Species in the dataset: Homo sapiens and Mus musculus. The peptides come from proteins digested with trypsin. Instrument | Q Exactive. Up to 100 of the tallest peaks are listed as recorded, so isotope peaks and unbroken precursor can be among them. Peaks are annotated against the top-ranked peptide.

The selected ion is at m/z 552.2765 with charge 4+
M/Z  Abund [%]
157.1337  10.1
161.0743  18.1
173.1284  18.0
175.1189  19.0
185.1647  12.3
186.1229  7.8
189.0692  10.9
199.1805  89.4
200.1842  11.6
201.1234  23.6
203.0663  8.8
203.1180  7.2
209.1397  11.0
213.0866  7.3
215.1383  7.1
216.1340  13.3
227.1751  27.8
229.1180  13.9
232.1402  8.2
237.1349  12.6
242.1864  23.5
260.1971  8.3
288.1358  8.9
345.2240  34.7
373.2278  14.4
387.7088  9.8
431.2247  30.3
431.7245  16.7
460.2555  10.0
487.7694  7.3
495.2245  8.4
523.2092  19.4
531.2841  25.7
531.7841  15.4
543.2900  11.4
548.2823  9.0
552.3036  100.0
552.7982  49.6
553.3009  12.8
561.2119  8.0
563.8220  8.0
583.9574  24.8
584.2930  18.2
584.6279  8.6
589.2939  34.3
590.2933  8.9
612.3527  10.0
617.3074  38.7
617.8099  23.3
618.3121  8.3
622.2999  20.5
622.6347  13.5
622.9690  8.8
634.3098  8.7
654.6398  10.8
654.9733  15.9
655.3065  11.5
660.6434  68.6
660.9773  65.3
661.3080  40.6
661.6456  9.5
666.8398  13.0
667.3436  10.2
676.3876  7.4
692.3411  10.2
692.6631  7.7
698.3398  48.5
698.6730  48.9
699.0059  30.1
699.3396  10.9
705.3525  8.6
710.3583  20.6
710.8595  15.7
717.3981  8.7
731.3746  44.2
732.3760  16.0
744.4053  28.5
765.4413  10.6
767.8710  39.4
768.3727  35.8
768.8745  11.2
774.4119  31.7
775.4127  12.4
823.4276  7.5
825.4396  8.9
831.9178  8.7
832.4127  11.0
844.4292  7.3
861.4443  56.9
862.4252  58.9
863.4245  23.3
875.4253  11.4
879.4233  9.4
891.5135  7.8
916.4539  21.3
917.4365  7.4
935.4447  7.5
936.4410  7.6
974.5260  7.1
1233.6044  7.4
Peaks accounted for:
y1 +R: 175.1189
y2 +G: 232.1402
y3 +L: 345.2240
y4 +D: 460.2555
y5 +E: 589.2939
y7 +GK: 774.4119
y7 2+: 387.7088
y8 +S: 861.4443
y8 2+: 431.2247
y9 +L: 974.5260
y9 2+: 487.7694
y10 2+ +S: 531.2841
y12 +GD: 1233.6044
y12 2+: 617.3074
y13 2+ +V: 666.8398
y14 2+ +S: 710.3583
y15 2+ +D: 767.8710
y16 2+ +K: 831.9178
y17 2+ +S: 875.4253
y17 3+: 583.9574
y18 3+ +D: 622.2999
y19 3+ +D: 660.6434
y20 3+ +L: 698.3398
b2 +IL: 227.1751
a2: 199.1805
internal SL-CO: 173.1284
internal GK: 186.1229
internal SL: 201.1234
internal DS: 203.0663
internal SK: 216.1340
internal LD: 229.1180
a2 iso1: 200.1842
y8 2+ iso1: 431.7245
y10 2+ iso1: 531.7841
y17 3+ iso1: 584.2930
y17 3+ iso2: 584.6279
y5 iso1: 590.2933
y12 2+ iso1: 617.8099
y12 2+ iso2: 618.3121
y18 3+ iso1: 622.6347
y18 3+ iso2: 622.9690
y19 3+ iso1: 660.9773
y19 3+ iso2: 661.3080
y19 3+ iso3: 661.6456
y13 2+ iso1: 667.3436
y20 3+ iso1: 698.6730
y20 3+ iso2: 699.0059
y20 3+ iso3: 699.3396
y14 2+ iso1: 710.8595
y15 2+ iso1: 768.3727
y15 2+ iso2: 768.8745
y7 iso1: 775.4127
y16 2+ iso1: 832.4127
Sequence: ILDDSKDSVGDSLSGKEDLGR (confidence 99%)
PTMs: none | Chemical formula: C90H152N26O38 | Error: +0.4 ppm | Cleavages seen: 18 of 20 | From protein: MAX gene-associated protein (MGA, Q8IWI9) | Position in protein: 565-585 | Taxon: Homo sapiens | Measured neutral mass: 2205.077 Da